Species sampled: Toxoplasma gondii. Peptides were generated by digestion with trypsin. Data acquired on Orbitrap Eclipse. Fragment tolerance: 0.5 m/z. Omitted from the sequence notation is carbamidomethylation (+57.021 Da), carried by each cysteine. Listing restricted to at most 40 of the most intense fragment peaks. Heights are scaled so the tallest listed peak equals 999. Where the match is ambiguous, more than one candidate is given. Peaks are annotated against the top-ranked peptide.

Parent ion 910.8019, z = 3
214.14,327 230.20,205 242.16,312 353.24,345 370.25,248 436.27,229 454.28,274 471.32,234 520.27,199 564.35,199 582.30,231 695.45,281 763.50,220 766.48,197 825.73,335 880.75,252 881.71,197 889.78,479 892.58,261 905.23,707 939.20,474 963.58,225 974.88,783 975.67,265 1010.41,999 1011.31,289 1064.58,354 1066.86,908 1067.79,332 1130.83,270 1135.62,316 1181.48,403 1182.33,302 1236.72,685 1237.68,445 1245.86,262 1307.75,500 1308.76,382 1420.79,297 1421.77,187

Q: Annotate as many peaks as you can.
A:
y19 2+	1010.41
y20 2+	1066.86
y18 2+	974.88
precursor-H2O 3+	905.23
y11	1236.72
y12	1307.75
y16 2+	889.78
y17 2+	939.20
y11 13C	1237.68
y22 2+	1181.48
y12 13C	1308.76
y9	1064.58
b3-NH3	353.24
y15 2+	825.73
a2	214.14
y10	1135.62
b2	242.16
y13	1420.79
b6-NH3	695.45
b4-NH3	454.28
y21 2+	1130.83
y7	892.58
y16-H2O 2+	880.75
b3	370.25
b4	471.32
b5-NH3	582.30
y8	963.58
y6	763.50
y4	520.27
y13 13C	1421.77

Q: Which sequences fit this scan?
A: QLQTQLAAVQTQLATATAEKDESER (confident, 99%)